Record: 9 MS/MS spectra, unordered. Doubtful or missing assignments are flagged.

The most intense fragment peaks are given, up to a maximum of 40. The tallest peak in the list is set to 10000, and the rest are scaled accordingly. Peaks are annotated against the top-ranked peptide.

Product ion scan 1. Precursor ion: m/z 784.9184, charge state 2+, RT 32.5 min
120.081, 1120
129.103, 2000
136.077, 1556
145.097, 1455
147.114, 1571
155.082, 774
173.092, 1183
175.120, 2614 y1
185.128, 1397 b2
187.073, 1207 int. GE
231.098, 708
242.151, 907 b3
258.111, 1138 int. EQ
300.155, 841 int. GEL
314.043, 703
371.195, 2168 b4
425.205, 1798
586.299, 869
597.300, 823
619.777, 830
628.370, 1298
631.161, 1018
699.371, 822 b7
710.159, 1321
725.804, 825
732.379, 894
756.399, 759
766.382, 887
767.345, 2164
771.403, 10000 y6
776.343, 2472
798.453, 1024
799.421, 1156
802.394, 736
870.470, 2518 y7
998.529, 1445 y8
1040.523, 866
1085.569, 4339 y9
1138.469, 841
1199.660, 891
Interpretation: IAGELSQVPEQIQ[+0.9840]R - 0.55; alternatively IAGELSQVPEQ[+0.9840]IQR - 0.40
Positional isomers that this scan does not fully resolve.

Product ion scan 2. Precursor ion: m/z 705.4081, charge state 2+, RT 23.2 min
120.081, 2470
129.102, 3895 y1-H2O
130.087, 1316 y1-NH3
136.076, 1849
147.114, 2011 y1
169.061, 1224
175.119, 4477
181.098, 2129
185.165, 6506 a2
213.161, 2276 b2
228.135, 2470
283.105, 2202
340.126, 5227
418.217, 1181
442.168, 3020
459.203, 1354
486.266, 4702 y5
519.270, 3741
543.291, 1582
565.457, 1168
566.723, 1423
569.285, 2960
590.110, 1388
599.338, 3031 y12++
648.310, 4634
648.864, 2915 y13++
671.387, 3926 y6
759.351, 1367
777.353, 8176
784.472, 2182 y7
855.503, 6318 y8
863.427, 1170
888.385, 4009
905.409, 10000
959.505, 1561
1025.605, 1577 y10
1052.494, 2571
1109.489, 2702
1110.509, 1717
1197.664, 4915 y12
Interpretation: IVGDGIAIK[+57.0215]PAGNK - 0.70; alternatively something unlisted - 0.30

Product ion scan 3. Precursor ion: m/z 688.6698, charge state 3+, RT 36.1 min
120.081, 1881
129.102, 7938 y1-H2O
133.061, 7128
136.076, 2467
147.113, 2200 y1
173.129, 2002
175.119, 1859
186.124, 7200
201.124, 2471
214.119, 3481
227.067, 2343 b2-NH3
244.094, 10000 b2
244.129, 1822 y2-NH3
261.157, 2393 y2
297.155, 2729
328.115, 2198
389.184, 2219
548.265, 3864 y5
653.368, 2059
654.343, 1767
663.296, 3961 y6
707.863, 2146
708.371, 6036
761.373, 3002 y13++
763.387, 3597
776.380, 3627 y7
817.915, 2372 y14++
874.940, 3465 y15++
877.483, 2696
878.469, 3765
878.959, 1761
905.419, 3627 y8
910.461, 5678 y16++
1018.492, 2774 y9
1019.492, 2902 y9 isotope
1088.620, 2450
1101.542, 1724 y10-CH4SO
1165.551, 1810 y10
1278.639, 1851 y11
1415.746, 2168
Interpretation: DQANIDKIM[+15.9949]IELDGTENK selected as M+1 - 0.99
Molecular formula: C85H143N23O34S
Calculated monoisotopic mass: 2061.9889 Da
Bonds covered: 13 of 17
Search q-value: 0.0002

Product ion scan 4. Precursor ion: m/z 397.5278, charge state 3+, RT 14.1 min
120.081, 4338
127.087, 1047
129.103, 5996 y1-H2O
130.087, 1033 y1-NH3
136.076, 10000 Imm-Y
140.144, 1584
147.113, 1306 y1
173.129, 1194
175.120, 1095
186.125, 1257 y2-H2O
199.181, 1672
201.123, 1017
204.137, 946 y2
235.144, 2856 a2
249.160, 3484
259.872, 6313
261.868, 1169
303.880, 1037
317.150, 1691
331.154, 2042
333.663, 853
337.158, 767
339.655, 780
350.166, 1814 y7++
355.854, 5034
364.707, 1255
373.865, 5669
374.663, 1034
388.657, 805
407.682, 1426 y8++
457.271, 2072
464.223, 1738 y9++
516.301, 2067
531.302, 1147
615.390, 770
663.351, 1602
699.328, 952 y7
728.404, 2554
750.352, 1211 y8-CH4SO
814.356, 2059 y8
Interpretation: VYIDGPHGM[+15.9949]GK selected as M+1 - 0.98
Molecular formula: C52H80N14O16S
Calculated monoisotopic mass: 1188.5597 Da
Bonds covered: 5 of 10
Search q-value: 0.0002

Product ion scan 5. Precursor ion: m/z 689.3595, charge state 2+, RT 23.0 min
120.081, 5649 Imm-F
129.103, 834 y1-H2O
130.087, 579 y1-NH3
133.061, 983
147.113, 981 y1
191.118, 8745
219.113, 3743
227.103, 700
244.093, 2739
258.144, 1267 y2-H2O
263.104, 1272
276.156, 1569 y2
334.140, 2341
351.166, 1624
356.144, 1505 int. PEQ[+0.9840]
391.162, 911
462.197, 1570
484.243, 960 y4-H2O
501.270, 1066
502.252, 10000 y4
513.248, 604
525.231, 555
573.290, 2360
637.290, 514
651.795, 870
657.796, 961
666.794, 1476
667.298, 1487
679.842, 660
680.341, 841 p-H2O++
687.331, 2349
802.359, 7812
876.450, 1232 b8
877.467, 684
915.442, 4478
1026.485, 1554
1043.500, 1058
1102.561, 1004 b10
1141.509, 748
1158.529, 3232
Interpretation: ERAGTLFTPEQ[+0.9840]K - 0.55; alternatively something unlisted - 0.45

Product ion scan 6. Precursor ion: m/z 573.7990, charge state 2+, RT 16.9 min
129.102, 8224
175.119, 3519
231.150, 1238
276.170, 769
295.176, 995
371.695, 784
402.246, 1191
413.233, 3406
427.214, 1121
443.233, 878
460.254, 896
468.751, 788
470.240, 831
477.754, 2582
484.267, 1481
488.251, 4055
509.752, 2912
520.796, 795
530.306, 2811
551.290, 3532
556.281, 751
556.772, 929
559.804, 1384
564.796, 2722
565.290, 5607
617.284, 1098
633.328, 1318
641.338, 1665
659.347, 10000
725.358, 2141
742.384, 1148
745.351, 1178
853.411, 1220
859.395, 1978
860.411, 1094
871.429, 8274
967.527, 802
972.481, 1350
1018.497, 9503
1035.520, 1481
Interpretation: unassigned

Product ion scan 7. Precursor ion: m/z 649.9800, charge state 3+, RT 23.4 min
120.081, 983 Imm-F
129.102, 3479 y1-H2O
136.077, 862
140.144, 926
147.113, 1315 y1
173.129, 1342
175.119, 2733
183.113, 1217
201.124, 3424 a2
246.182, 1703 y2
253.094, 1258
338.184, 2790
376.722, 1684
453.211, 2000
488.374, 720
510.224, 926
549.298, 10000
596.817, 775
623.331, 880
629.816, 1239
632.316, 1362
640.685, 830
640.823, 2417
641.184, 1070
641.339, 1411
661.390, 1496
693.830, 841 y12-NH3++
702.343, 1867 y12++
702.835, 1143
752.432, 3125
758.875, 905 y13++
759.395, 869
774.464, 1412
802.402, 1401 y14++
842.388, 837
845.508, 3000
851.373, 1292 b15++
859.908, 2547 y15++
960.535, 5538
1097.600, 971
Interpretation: EVDSLADRFNQSHSDVK selected as M+1 - 0.90
Molecular formula: C81H127N25O31
Calculated monoisotopic mass: 1945.9130 Da
Bonds covered: 6 of 16
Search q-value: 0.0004

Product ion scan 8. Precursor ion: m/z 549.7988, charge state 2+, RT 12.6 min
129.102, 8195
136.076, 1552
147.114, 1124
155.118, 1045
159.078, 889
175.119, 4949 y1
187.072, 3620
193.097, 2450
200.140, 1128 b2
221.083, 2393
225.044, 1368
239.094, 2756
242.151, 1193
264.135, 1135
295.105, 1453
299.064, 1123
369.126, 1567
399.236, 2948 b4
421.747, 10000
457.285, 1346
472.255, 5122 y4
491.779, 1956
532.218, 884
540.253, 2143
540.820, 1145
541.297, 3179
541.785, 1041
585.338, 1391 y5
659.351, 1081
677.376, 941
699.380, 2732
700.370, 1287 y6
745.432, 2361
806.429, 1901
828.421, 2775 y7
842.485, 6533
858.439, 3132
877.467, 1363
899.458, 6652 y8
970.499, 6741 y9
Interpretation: KAAQN[+0.9840]IPAER - 0.60; alternatively KAAQ[+0.9840]NIPAER - 0.40
Positional isomers that this scan does not fully resolve.

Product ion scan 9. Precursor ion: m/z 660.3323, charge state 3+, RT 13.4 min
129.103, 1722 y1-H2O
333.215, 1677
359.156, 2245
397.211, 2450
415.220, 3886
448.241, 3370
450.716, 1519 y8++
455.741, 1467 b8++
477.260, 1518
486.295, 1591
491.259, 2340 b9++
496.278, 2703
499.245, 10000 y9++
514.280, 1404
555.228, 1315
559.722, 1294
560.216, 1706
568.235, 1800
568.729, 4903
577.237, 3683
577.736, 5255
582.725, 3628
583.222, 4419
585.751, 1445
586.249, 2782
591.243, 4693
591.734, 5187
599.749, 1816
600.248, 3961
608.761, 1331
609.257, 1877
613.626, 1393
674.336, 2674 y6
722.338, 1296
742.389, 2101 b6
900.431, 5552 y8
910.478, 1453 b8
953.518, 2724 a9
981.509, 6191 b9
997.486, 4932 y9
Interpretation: RKQEEAPAAPPEPTAEEK selected as M+1 - 0.85; alternatively something unlisted - 0.15
Molecular formula: C84H136N24O31
Calculated monoisotopic mass: 1976.9803 Da
Bonds covered: 5 of 17
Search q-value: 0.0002

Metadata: Digestion of the proteins employed trypsin. Instrument and fragmentation method: LTQ Orbitrap Elite, HCD.